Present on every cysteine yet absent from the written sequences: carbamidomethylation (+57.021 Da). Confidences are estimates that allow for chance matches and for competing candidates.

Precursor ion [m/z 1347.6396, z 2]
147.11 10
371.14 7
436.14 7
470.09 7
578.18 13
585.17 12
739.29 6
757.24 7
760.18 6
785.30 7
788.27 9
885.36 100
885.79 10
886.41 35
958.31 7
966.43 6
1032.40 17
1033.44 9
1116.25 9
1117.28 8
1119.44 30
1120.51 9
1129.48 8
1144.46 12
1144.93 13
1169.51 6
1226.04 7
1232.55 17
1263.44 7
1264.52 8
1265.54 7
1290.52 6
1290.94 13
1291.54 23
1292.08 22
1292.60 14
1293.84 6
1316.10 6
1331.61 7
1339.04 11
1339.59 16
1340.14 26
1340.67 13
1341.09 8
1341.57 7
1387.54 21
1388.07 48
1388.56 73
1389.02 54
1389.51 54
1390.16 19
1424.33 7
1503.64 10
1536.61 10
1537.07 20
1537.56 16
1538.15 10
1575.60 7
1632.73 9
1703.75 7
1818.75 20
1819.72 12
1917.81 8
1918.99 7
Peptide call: ENYPCLVDAEGDVISFPPITNSEK - firm
Calculated monoisotopic mass: 2693.2531 Da; Organism: Mus musculus; Observed mass: 2693.265 Da
Peak identities:
147.11 10 y1
371.14 7 none
436.14 7 none
470.09 7 none
578.18 13 y5
585.17 12 none
739.29 6 none
757.24 7 none
760.18 6 b6-NH3
785.30 7 none
788.27 9 y7
885.36 100 y8
885.79 10 none
886.41 35 none
958.31 7 none
966.43 6 none
1032.40 17 y9
1033.44 9 y9 M+1
1116.25 9 none
1117.28 8 none
1119.44 30 y10
1120.51 9 y10 M+1
1129.48 8 none
1144.46 12 none
1144.93 13 y21++
1169.51 6 none
1226.04 7 y22++
1232.55 17 y11
1263.44 7 none
1264.52 8 none
1265.54 7 none
1290.52 6 none
1290.94 13 none
1291.54 23 none
1292.08 22 none
1292.60 14 none
1293.84 6 none
1316.10 6 none
1331.61 7 y12
1339.04 11 none
1339.59 16 precursor-NH3++
1340.14 26 none
1340.67 13 none
1341.09 8 none
1341.57 7 none
1387.54 21 none
1388.07 48 none
1388.56 73 none
1389.02 54 none
1389.51 54 none
1390.16 19 none
1424.33 7 none
1503.64 10 y14
1536.61 10 none
1537.07 20 none
1537.56 16 none
1538.15 10 none
1575.60 7 b14
1632.73 9 y15
1703.75 7 y16
1818.75 20 y17
1819.72 12 y17 M+1
1917.81 8 y18
1918.99 7 y18 M+1

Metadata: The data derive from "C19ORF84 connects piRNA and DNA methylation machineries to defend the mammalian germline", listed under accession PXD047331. Material from Mus musculus was analysed. Enzyme: trypsin. Instrument used: Orbitrap Fusion Lumos. Fragmentation used: HCD. Fragment m/z values are accurate only to about 0.5.